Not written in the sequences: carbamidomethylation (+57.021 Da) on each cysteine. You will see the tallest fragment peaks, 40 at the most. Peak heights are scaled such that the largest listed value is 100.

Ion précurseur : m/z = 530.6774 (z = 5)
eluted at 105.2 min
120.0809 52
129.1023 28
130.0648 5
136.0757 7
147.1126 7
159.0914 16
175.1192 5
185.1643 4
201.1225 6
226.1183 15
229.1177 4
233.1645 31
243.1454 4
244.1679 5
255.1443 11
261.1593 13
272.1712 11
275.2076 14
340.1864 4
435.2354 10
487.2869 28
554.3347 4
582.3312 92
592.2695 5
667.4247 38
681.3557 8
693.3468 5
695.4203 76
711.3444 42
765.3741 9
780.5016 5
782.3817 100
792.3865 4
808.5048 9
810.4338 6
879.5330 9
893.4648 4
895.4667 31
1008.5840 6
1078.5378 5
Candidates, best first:
1. FLVENKPELWDSLANKYDPDKK: good, 90%
Chemical formula: C122H185N29O37
Calculated monoisotopic mass: 2648.3486 Da
Bond coverage: 7 of 21
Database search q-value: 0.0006
Neutral mass: 2648.351 Da
What each peak is: y1 147.1126, y2 275.2076, y4 487.2869, y6 765.3741, y7 893.4648, y9 1078.5378, b2 261.1593, b20 3+ 792.3865, y1-H2O 129.1023, b2-H2O 243.1454, a2 233.1645, int. PEL 340.1864, immonium F 120.0809, immonium Y 136.0757, immonium W 159.0914

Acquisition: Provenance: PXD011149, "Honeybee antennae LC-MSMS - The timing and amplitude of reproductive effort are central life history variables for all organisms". Sample source (organism): Apis mellifera. Digestion of the proteins employed trypsin. Spectra were acquired on Q Exactive.